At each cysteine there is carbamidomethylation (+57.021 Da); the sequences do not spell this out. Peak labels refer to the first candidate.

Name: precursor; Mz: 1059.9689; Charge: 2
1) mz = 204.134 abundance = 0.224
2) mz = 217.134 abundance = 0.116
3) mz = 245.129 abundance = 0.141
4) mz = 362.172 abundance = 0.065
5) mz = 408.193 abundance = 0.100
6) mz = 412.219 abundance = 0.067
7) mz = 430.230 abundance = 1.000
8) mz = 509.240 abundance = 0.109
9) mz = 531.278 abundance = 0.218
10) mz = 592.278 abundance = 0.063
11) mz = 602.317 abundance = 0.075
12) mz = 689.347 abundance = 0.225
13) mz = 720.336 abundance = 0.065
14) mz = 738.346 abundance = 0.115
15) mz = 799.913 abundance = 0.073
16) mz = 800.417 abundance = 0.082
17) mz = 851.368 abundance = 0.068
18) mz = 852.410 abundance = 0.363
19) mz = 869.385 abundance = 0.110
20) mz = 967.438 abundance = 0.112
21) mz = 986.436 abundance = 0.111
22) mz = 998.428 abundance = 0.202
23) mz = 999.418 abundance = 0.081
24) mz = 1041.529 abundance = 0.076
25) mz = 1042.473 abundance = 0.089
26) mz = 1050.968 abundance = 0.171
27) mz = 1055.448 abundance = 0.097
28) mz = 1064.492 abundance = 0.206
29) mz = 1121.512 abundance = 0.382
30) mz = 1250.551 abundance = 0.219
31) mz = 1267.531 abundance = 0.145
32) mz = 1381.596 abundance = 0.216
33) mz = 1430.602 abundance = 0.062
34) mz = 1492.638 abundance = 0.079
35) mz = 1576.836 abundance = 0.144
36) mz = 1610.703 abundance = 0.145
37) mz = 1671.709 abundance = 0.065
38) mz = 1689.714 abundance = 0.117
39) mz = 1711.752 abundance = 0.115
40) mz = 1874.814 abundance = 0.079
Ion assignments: 204.134 -> y(2) | 217.134 -> a(2) | 245.129 -> b(2) | 362.172 -> int(PYT) | 408.193 -> b(3) | 412.219 -> y(4)-H2O | 430.230 -> y(4) | 509.240 -> b(4) | 531.278 -> y(5) | 592.278 -> b(5)-H2O | 602.317 -> y(6) | 689.347 -> y(7) | 720.336 -> b(6)-H2O | 738.346 -> b(6) | 852.410 -> y(8) | 869.385 -> b(7) | 967.438 -> y(9) | 986.436 -> y(18) 2+ | 998.428 -> b(8) | 1050.968 -> p-H2O 2+ | 1055.448 -> b(9) | 1064.492 -> y(10) | 1121.512 -> y(11) | 1250.551 -> y(12) | 1267.531 -> b(11) | 1381.596 -> y(13) | 1430.602 -> b(12) | 1492.638 -> y(14)-NH3 | 1610.703 -> y(15) | 1671.709 -> b(15)-H2O | 1689.714 -> b(15) | 1711.752 -> y(16) | 1874.814 -> y(17)
Possible sequences:
- FPYTTQMEGPN(+0.98)YSATPEGK [0.99]
Mods: deamidation on N11; Formula: C94H135N21O33S; Error: -0.9 ppm; Backbone bonds with an ion: 15 of 18; Residues the ladder does not order: T5-Q6, P16-E17, G18-K19

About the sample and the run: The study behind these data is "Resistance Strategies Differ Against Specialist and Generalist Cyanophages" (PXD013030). The sample: organism: Synechococcus; treatment: cyanophage infection. Proteins were cut into peptides with trypsin. These are HCD spectra acquired on Q Exactive.